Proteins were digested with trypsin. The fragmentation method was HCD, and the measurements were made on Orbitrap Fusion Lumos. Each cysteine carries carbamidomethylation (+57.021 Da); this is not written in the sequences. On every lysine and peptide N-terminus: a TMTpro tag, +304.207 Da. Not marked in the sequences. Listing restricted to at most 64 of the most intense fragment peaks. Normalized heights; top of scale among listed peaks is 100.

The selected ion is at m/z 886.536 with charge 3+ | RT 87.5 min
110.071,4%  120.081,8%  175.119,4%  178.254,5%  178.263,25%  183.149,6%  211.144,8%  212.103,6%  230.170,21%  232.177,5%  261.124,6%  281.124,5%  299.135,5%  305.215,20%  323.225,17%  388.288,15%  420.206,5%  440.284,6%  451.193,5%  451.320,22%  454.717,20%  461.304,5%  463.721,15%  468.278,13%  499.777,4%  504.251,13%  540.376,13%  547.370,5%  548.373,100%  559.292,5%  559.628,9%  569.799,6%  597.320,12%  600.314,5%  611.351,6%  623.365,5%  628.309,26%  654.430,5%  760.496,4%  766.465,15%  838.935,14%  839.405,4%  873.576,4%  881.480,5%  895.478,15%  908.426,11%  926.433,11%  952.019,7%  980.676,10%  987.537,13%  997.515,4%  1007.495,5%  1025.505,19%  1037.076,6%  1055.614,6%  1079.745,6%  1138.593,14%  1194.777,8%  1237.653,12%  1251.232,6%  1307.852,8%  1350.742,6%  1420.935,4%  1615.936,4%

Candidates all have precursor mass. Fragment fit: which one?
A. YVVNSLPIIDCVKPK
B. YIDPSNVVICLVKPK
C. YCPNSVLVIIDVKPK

Select C (YCPNSVLVIIDVKPK).

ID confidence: confident
Ions assigned: 548.37 -> y(2) | 628.31 -> b(2) | 451.32 -> y(1) | 305.22 -> cleaved tag | 1025.51 -> b(6) | 1138.59 -> b(7) | 468.28 -> b(1) | 540.38 -> y(4)(2+) | 1237.65 -> b(8) | 926.43 -> b(5) | 908.43 -> b(5)-H2O | 980.68 -> y(3) | 1194.78 -> y(5) | 1307.85 -> y(6) | 1079.75 -> y(4) | 212.10 -> internal PN | 440.28 -> a(1) | 1350.74 -> b(9) | 1055.61 -> b(13)(2+) | 299.14 -> internal PNS | 600.31 -> a(2) | 281.12 -> internal PNS-H2O | 654.43 -> y(6)(2+) | 1007.50 -> b(6)-H2O | 997.52 -> a(6) | 1420.94 -> y(7) | 839.41 -> b(4)